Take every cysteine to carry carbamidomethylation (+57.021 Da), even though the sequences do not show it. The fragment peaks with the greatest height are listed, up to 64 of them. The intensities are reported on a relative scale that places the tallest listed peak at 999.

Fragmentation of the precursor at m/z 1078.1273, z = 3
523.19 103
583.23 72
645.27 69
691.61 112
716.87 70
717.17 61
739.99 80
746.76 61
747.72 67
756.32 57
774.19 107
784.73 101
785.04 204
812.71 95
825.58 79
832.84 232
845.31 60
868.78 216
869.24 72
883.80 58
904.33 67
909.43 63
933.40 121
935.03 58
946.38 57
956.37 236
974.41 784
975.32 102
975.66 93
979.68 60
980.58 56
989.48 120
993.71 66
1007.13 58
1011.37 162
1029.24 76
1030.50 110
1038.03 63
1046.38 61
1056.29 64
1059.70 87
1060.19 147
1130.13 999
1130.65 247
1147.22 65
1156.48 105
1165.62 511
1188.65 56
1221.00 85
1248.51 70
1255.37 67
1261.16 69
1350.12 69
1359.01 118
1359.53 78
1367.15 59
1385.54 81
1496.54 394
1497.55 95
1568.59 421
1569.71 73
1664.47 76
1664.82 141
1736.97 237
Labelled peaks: y21++ = 1130.13 | b9 = 974.41 | y22++ = 1165.62 | y14 = 1568.59 | b14 = 1496.54 | b9-H2O = 956.37 | b16++ = 832.84 | y16++ = 868.78 | y14++ = 785.04 | y9 = 1011.37 | y17++ = 933.40 | b19++ = 989.48 | y25++ = 1359.01 | b7 = 774.19 | y22-H2O++ = 1156.48 | b9 iso1 = 975.32 | b14 iso1 = 1497.55 | y23-H2O++ = 1221.00 | y14 iso1 = 1569.71 | y5 = 583.23 | b6 = 645.27 | y25-H2O++ = 1350.12 | y11 = 1255.37 | b22++ = 1147.22 | b20-H2O++ = 1038.03
Sequence: AGEEEEEEAPPKAEPAP(+15.99)AEDEADELDFSSK
Reliability: very weak, 35%
Other possibilities: something unlisted, moderate, 65%
Observed mass: 3231.360 Da

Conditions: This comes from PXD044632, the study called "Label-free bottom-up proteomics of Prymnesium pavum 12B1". Species: Prymnesium parvum. Recorded for this sample: strain: 12B1; material: lyophilized cell pellet; extract: tryptic peptides (urea/SDS lysate). The protein sample was treated with trypsin for digestion. Precursors were fragmented using CID; instrument: Orbitrap Fusion. Fragment masses are of low resolution, good to about 0.5 m/z.